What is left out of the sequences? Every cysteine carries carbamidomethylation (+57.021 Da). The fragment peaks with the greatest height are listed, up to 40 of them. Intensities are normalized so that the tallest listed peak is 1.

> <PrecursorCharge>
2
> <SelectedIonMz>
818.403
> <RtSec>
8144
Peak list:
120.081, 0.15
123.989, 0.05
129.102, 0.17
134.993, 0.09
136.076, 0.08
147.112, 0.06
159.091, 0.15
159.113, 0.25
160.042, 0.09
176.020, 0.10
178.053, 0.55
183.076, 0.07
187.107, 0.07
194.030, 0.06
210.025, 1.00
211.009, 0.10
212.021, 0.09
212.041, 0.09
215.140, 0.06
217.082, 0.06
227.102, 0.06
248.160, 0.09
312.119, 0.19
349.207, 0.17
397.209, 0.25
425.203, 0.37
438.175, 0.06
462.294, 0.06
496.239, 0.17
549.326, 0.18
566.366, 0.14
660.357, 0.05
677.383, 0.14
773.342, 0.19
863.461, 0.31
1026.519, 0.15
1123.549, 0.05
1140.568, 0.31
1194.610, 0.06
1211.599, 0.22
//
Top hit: (-17.03)-QAEIANYWQSLTTK
ID confidence: high, 99%
Lower-ranked matches: none close
Modifications: cyclisation to pyroglutamate on the N-terminus
Elemental formula: C74H110N18O24
Monoisotopic mass: 1634.7940 Da
Share of listed intensity explained: 53%
Protein match: Spectrin alpha chain (alpha-Spec, P13395)
Location: 339-352
Taxon: Drosophila melanogaster
Annotation: 129.102: y1-18, 136.076: imm Y, 147.112: y1, 159.091: imm W, 183.076: b2, 215.140: int. LT, 248.160: y2, 312.119: b3, 349.207: y3, 397.209: a4, 425.203: b4, 462.294: y4, 496.239: b5, 549.326: y5, 660.357: y6-17, 677.383: y6, 773.342: b7, 863.461: y7, 1026.519: y8, 1123.549: y9-17, 1140.568: y9, 1211.599: y10

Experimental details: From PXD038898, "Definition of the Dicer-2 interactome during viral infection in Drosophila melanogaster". Sample organism: Drosophila melanogaster. Sample conditions: material: whole adult flies; extract: anti-GFP immunoprecipitate. Cleavage enzyme: trypsin. Acquisition instrument: Q Exactive.